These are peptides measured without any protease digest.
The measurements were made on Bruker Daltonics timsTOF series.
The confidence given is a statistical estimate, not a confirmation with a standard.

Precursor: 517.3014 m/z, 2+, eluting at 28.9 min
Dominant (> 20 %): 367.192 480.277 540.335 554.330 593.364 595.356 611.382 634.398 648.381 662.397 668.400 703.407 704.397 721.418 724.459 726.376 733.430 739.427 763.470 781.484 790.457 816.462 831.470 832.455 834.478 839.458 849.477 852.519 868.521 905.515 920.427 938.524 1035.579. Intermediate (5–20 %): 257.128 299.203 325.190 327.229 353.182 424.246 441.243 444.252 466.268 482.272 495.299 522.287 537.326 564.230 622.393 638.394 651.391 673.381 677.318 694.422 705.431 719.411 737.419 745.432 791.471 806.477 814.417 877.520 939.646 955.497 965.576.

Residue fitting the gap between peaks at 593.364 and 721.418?
Gap 128.054: glutamine (Q), residue mass 128.059.

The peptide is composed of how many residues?
9 amino acid residues.

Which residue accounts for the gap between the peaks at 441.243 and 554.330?
gap=113.087; residue=leucine or isoleucine (L/I); residue mass=113.084

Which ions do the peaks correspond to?
y(7) (849.477), y(7)-NH3 (832.455), y(6) (721.418), y(5) (593.364), y(4) (480.277), y(3) (367.192), y(6)-NH3 (704.397), b(5) (554.330), b(8) (852.519), b(4) (441.243), int. LGK (299.203)

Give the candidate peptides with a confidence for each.
AIQQILGKY - 99%

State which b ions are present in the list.
b4, b5 and b8.